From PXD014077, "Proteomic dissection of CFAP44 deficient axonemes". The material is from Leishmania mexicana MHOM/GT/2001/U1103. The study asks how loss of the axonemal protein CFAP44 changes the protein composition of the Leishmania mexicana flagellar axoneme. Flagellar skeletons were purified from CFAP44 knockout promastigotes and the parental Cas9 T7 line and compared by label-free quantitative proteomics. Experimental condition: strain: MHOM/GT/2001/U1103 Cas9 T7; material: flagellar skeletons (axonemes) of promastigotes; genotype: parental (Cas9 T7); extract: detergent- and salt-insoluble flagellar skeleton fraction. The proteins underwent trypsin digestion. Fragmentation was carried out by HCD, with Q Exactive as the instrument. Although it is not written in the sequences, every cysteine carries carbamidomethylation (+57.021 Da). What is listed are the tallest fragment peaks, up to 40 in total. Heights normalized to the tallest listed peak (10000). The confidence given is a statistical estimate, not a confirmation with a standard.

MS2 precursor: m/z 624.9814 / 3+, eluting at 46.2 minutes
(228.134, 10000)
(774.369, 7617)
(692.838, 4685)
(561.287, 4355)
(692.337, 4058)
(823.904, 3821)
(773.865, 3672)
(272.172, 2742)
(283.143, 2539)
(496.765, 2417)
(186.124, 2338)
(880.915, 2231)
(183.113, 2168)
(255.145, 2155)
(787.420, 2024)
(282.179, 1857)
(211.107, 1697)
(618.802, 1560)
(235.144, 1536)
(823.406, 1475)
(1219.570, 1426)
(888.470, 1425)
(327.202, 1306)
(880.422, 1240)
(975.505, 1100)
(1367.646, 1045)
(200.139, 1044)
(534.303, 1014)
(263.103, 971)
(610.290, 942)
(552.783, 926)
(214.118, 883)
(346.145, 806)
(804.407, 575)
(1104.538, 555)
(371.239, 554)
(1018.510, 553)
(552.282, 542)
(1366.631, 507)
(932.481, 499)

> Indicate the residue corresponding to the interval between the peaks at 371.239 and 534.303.
A gap of 163.064 fits tyrosine (Y), residue mass 163.063.

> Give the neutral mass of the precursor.
It comes to 1871.922 Da, via (m/z − 1.00728) × 3.

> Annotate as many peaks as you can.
{"y(2) +PR": 272.17, "y(3) +V": 371.24, "y(3)^2+": 186.12, "y(4) +Y": 534.30, "y(9)^2+": 496.77, "y(10)^2+ +E": 561.29, "y(11)^2+ +D": 618.80, "y(12)^2+ +F": 692.34, "y(13)^2+ +Y": 773.87, "y(14)^2+ +V": 823.41, "y(15)^2+ +N": 880.42, "b(2) +IN": 228.13, "b(3) +V": 327.20, "y(2)-17": 255.15, "y(7)-17": 787.42, "y(8)-17": 888.47, "y(9)-17": 975.51, "y(10)-17": 1104.54, "y(10)-18^2+": 552.28, "y(11)-17": 1219.57, "y(11)-17^2+": 610.29, "y(12)-17": 1366.63, "b(2)-17": 211.11, "a(2)": 200.14, "internal-NV": 214.12, "internal-FD": 263.10, "y(12)^2+ 13C": 692.84}

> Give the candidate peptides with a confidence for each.
INVYFDESTGGRYVPR
Estimated confidence: firm, 99%

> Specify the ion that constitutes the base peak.
The ion at m/z 228.134 is b(2), corresponding to the first 2 residues (IN), charge 1+.

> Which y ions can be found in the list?
y2, y3, y4, y9, y10, y11, y12, y13, y14 and y15.

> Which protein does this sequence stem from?
Tubulin beta chain (LMXM_21_1860, E9AVI3), residues 47 to 62.

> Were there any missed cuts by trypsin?
Uncut after R12; total 1.